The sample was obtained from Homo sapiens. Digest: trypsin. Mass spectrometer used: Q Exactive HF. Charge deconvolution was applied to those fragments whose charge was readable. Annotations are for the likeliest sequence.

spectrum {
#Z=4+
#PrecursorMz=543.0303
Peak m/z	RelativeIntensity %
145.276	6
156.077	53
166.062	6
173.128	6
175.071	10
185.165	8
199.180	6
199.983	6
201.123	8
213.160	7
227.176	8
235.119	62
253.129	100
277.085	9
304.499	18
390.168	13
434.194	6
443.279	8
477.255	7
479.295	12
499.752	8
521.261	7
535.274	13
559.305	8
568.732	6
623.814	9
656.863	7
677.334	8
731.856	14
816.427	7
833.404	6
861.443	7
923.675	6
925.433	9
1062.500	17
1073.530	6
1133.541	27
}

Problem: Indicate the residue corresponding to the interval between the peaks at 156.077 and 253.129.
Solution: The difference is 97.052, which corresponds to proline (P), residue mass 97.053.

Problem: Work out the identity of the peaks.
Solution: 156.077: y1 +H, 253.129: y2 +P, 479.295: y4 +II, 277.085: b2 +M[Oxidation]E, 390.168: b3 +I, 925.433: b8, 1062.500: b9 +H, 1133.541: b10 +A, 623.814: b11^2 +L, 731.856: b13^2 +TD, 235.119: y2-18, 861.443: b8-64, 185.165: internal IV-28, 199.180: internal II-28, 213.160: internal IV, 227.176: internal II

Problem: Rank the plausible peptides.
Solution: M[Oxidation]EIVDHALHALTDEVIIPH
Conf.: 0.99

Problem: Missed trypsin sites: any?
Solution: No.

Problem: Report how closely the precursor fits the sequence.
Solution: Calculated m/z 543.0307 implies an error of -0.7 ppm.